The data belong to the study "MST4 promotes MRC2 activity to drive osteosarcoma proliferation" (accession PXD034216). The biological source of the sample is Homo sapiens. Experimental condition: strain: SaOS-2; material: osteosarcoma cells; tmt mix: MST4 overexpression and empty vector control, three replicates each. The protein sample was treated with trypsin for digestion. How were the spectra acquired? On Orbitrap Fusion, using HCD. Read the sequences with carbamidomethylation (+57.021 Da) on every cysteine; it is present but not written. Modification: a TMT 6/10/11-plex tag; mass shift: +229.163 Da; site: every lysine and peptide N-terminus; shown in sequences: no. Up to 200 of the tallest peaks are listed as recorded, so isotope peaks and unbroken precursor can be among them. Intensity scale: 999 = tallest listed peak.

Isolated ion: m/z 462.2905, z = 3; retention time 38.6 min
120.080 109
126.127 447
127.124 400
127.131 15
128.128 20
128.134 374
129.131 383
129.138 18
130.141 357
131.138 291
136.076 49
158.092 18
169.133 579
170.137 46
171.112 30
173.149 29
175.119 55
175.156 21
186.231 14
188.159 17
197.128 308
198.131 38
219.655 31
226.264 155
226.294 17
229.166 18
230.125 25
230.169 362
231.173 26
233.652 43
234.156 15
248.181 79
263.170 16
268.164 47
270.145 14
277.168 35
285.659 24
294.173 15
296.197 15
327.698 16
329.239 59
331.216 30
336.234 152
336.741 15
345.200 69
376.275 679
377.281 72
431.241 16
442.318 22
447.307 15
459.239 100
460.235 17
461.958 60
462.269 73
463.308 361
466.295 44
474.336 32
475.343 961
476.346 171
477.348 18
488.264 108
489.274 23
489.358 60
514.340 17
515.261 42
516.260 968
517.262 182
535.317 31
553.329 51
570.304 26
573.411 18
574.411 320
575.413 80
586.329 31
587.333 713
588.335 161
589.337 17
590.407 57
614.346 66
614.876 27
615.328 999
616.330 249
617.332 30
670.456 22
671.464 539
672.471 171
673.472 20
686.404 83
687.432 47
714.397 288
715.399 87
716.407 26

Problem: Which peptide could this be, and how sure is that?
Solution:
- DNGVVPVVK [very strong, 99%]

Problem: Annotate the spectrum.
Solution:
126.13	reporter
127.12	reporter
127.13	reporter
128.13	reporter
128.13	reporter
129.13	reporter
129.14	reporter
130.14	reporter
131.14	reporter
169.13	int. VP-CO
170.14	int. VP-CO isotope
197.13	int. VP
198.13	int. VP isotope
230.17	cleaved tag
231.17	cleaved tag isotope
296.20	int. VVP
336.23	y4++
345.20	b1+
376.28	y1+
377.28	y1+ isotope
431.24	a2+
459.24	b2+
475.34	y2+
476.35	y2+ isotope
477.35	y2+ 2nd isotope
488.26	a3+
516.26	b3+
517.26	b3+ isotope
574.41	y3+
575.41	y3+ isotope
587.33	a4+
588.34	a4+ isotope
589.34	a4+ 2nd isotope
615.33	b4+
616.33	b4+ isotope
617.33	b4+ 2nd isotope
671.46	y4+
672.47	y4+ isotope
673.47	y4+ 2nd isotope
686.40	a5+
714.40	b5+
715.40	b5+ isotope
716.41	b5+ 2nd isotope

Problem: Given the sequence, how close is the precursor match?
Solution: Theoretical m/z = 462.2903, thus error = +0.4 ppm.